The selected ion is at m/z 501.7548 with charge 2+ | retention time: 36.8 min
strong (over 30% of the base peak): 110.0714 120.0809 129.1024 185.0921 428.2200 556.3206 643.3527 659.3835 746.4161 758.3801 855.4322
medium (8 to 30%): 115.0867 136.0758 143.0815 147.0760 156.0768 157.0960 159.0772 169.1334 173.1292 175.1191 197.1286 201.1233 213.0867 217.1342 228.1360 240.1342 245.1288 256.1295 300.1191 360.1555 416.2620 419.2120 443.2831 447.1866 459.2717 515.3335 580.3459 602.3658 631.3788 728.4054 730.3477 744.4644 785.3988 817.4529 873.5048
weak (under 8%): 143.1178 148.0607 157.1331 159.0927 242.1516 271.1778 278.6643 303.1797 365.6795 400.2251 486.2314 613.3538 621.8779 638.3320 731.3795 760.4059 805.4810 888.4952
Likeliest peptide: FPDSPGLNR
Conf.: very high
Modifications: none
Molecular formula: C44H67N13O14
Calculated mass: 1001.4930 Da
Error: +2.0 ppm
Bond coverage: 6 of 8
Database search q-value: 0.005
Residues whose order the peaks leave open: G6-N8
Ions assigned: immonium F 120.0809 | y1 175.1191 | a2 217.1342 | b2 245.1288 | y5(2+) 278.6643 | internal PDS 300.1191 | b3 360.1555 | y8-H2O(2+) 419.2120 | y8(2+) 428.2200 | b4 447.1866 | y4 459.2717 | y5 556.3206 | y6 643.3527 | y7 758.3801 | y8 855.4322

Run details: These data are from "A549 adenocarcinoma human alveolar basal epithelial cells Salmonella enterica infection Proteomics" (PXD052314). Species in the dataset: Escherichia coli and Homo sapiens. Sample conditions: strain: A549; material: cells. The samples were not digested with a protease. Acquisition: HCD on Orbitrap Exploris 480.